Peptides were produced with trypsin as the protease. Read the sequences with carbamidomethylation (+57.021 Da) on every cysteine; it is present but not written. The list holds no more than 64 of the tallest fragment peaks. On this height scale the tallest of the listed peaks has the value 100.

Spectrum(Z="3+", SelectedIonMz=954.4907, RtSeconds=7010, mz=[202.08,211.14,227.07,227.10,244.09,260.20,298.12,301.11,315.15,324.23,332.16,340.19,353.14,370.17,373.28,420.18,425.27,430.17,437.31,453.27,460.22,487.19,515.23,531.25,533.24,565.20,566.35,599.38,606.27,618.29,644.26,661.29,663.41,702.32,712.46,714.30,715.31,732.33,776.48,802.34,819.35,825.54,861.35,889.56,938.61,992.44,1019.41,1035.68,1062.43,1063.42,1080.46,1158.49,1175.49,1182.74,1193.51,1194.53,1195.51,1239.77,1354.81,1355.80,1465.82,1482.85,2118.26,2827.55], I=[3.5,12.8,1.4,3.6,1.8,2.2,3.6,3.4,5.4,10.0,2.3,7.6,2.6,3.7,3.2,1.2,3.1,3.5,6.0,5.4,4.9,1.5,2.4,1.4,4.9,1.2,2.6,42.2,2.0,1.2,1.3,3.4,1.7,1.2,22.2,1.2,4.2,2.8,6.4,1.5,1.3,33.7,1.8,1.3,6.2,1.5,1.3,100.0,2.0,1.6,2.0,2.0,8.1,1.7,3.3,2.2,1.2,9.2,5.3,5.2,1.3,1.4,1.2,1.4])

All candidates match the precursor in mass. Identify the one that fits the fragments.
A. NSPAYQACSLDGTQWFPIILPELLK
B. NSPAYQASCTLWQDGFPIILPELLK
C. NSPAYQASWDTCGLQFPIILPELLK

B, i.e. NSPAYQASCTLWQDGFPIILPELLK. Tally of matched b and y ions: 13 for A, 16 for B and 14 for C.

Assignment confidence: 99%
Fragment assignments:
* 1035.68 = y9
* 599.38 = y5
* 825.54 = y7
* 712.46 = y6
* 211.14 = internal PI
* 324.23 = internal PII
* 1239.77 = y11
* 340.19 = internal LPE
* 437.31 = internal PIIL
* 453.27 = internal ILPE
* 315.15 = internal WQ
* 460.22 = internal PAYQ
* 533.24 = b5
* 715.31 = b7-NH3
* 370.17 = b4
* 227.10 = internal PE
* 202.08 = b2
* 430.17 = internal WQD
* 661.29 = b6
* 301.11 = internal QDG
* 1193.51 = b11
* 373.28 = y3
* 732.33 = b7
* 353.14 = b4-NH3
* 515.23 = b5-H2O
* 332.16 = internal PAY
* 260.20 = y2
* 1062.43 = b10-H2O
* 244.09 = internal QD
* 1182.74 = y10
* 663.41 = internal PIILPE
* 1063.42 = b10-NH3
* 802.34 = b8-NH3
* 531.25 = internal PAYQA
* 1482.85 = y13
* 819.35 = b8
* 1465.82 = y13-NH3
* 644.26 = b6-NH3
* 618.29 = internal PAYQAS